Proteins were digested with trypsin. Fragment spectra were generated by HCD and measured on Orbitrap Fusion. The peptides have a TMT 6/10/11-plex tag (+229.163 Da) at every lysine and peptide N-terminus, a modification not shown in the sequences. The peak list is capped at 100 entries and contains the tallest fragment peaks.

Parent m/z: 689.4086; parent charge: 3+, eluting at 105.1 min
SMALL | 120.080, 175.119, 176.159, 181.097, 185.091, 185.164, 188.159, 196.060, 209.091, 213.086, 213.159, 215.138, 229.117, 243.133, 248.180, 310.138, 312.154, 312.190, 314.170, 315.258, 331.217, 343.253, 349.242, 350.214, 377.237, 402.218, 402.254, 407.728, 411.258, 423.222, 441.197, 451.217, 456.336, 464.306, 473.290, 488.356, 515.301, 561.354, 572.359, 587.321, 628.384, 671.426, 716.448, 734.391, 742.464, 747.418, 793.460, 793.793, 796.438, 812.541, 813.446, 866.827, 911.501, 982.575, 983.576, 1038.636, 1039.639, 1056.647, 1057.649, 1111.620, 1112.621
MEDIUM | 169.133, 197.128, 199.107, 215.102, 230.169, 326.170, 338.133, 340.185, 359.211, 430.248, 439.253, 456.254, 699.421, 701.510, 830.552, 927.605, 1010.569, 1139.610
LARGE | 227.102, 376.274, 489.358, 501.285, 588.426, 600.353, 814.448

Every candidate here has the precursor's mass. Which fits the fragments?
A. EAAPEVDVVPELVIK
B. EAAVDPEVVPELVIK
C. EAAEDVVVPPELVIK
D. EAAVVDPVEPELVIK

The answer is D, EAAVVDPVEPELVIK.

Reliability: secure
Interpreted peaks: 814.448 (b6+) | 489.358 (y2+) | 600.353 (b4+) | 376.274 (y1+) | 588.426 (y3+) | 227.102 (int EP) | 501.285 (b3+) | 927.605 (y6+) | 699.421 (b5+) | 230.169 (whole tag) | 701.510 (y4+) | 340.185 (int PEL) | 199.107 (int EP-CO) | 1139.610 (b9+) | 169.133 (int PV-CO) | 430.248 (b2+) | 197.128 (int PV) | 326.170 (int PVE) | 1010.569 (b8+) | 830.552 (y5+) | 359.211 (b1+) | 215.102 (int VD) | 439.253 (int PELV) | 911.501 (b7+) | 572.359 (a4+) | 1057.649 (y7+ iso1) | 464.306 (y6++) | 1056.647 (y7+) | 473.290 (a3+) | 312.154 (int VDP) | 209.091 (int EP-H2O) | 185.091 (int DP-CO) | 1112.621 (a9+ iso1) | 331.217 (a1+) | 1111.620 (a9+) | 243.133 (int EL) | 185.164 (int LV-CO) | 423.222 (int PVEP) | 1039.639 (y7-H2O+ iso1) | 1038.636 (y7-H2O+) | 441.197 (int DPVE) | 402.254 (a2+) | 671.426 (a5+) | 213.086 (int DP) | 812.541 (y5-H2O+) | 983.576 (a8+ iso1) | 982.575 (a8+) | 229.117 (int VE) | 215.138 (int EL-CO) | 314.170 (int VVD) | 213.159 (int LV) | 796.438 (b6-H2O+)